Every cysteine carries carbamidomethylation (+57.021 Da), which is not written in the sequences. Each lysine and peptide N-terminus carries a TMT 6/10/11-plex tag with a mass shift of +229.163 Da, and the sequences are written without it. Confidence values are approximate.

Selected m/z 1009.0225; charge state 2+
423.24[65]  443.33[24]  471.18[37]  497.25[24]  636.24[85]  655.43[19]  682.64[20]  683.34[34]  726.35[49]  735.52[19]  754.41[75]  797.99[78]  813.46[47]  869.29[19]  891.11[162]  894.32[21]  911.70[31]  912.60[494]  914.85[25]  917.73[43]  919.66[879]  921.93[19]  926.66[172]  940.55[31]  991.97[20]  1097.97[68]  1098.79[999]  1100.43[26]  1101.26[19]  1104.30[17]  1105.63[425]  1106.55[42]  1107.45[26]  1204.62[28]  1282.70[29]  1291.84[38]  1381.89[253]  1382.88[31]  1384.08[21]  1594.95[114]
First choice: VNPDASVWPSVGGVWAF (99%)
PTMs: only the fixed ones; Chemical formula: C93[13C]4H138N21[15N]O25; Mass error: -0.2 ppm; Matched intensity: 79%; Bonds covered: 9 of 16; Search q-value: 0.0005; Protein: dihydropyrimidine dehydrogenase (NADP(+)) (PAPYR_2780, A0ABQ8UP25); Location: 762-778; Peptide ends: one end was not made by the enzyme
Peak assignments: 423.24 y3; 443.33 b2; 636.24 y6; 655.43 b4; 726.35 b5; 735.52 y7; 813.46 b6; 912.60 b7; 919.66 y9; 1098.79 b8; 1105.63 y10; 1106.55 y10 M+1; 1204.62 y11; 1282.70 b10; 1291.84 y12; 1381.89 b11; 1382.88 b11 M+1; 1594.95 b14

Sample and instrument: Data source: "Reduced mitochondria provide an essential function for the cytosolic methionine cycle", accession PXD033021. Origin (species): Paratrimastix pyriformis. Experimental condition: material: cells; tmt channels: differential centrifugation subcellular fractions (LOPIT). The protease used was trypsin. Spectra were acquired by CID fragmentation; the instrument was Orbitrap Fusion. The fragment scans are low resolution (about ±0.5 m/z).